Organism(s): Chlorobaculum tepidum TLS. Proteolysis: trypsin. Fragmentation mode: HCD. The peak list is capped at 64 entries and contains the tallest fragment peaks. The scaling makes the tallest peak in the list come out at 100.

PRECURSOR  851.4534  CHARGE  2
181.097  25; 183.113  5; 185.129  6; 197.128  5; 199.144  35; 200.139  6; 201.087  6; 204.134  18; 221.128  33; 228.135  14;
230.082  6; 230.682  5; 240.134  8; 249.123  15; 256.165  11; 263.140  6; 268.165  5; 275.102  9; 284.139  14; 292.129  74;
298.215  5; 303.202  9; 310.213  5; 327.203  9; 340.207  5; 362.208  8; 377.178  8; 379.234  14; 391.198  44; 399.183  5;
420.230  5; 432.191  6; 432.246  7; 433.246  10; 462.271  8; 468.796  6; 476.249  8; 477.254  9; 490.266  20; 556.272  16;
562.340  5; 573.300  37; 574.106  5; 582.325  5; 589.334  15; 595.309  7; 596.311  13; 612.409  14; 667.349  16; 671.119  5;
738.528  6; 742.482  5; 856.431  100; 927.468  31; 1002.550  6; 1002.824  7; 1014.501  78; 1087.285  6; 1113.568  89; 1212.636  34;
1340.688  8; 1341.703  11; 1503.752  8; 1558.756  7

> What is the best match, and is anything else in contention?
* VVYQVVSAPWPVSDR - high

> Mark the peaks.
internal PV = 197.128; b2 = 199.144; internal QV-CO = 200.139; internal QV = 228.135; internal VY = 263.140; internal PW = 284.139; internal YQ = 292.129; internal QVV = 327.203; b3 = 362.208; y3 = 377.178; internal VYQ = 391.198; a4 = 462.271; y4 = 476.249; b4 = 490.266; y5-NH3 = 556.272; y5 = 573.300; b5 = 589.334; y7 = 856.431; y8 = 927.468; y9 = 1014.501; y10 = 1113.568; y11 = 1212.636; y12 = 1340.688; y13 = 1503.752

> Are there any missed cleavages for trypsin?
No site was missed.

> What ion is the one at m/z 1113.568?
The identity of the m/z 1113.568 peak is y10: the last 10 residues (VSAPWPVSDR), charge 1+.